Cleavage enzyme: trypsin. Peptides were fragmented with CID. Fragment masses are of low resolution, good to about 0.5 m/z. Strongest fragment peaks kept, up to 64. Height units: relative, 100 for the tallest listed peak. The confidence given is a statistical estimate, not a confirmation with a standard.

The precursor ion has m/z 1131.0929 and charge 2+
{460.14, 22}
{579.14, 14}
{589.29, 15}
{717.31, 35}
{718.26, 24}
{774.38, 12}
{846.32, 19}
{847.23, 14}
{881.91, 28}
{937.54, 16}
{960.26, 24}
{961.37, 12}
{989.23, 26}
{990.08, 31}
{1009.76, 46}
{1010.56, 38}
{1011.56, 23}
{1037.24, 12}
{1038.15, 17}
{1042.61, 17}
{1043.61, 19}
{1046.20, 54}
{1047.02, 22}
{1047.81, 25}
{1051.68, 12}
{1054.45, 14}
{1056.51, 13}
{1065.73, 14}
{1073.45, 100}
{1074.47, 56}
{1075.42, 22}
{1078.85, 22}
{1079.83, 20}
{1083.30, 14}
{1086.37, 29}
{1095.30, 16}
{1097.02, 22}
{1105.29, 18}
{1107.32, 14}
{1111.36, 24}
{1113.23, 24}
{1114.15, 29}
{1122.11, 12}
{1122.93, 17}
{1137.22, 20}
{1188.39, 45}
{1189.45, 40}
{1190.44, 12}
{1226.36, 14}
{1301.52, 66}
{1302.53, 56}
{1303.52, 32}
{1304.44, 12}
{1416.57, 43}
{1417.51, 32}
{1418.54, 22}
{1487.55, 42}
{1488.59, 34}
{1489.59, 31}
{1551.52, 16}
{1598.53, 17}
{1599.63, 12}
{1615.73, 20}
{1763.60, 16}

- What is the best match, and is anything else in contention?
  {"AVLSQFQADLDNLEKEITAR": "99%"}

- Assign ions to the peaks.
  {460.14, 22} [y4]
{579.14, 14} [none]
{589.29, 15} [y5]
{717.31, 35} [y6]
{718.26, 24} [none]
{774.38, 12} [b7]
{846.32, 19} [y7]
{847.23, 14} [none]
{881.91, 28} [y15++]
{937.54, 16} [none]
{960.26, 24} [b9]
{961.37, 12} [b9 13C]
{989.23, 26} [none]
{990.08, 31} [none]
{1009.76, 46} [none]
{1010.56, 38} [none]
{1011.56, 23} [none]
{1037.24, 12} [none]
{1038.15, 17} [none]
{1042.61, 17} [none]
{1043.61, 19} [none]
{1046.20, 54} [y18++]
{1047.02, 22} [none]
{1047.81, 25} [none]
{1051.68, 12} [none]
{1054.45, 14} [none]
{1056.51, 13} [y9-NH3 or b10-NH3]
{1065.73, 14} [none]
{1073.45, 100} [y9 or b10]
{1074.47, 56} [none]
{1075.42, 22} [none]
{1078.85, 22} [none]
{1079.83, 20} [none]
{1083.30, 14} [none]
{1086.37, 29} [none]
{1095.30, 16} [none]
{1097.02, 22} [none]
{1105.29, 18} [none]
{1107.32, 14} [none]
{1111.36, 24} [none]
{1113.23, 24} [none]
{1114.15, 29} [none]
{1122.11, 12} [precursor-H2O++]
{1122.93, 17} [none]
{1137.22, 20} [none]
{1188.39, 45} [y10 or b11]
{1189.45, 40} [none]
{1190.44, 12} [none]
{1226.36, 14} [none]
{1301.52, 66} [y11]
{1302.53, 56} [none]
{1303.52, 32} [none]
{1304.44, 12} [none]
{1416.57, 43} [y12]
{1417.51, 32} [y12 13C]
{1418.54, 22} [none]
{1487.55, 42} [y13]
{1488.59, 34} [y13 13C]
{1489.59, 31} [none]
{1551.52, 16} [none]
{1598.53, 17} [none]
{1599.63, 12} [none]
{1615.73, 20} [y14]
{1763.60, 16} [none]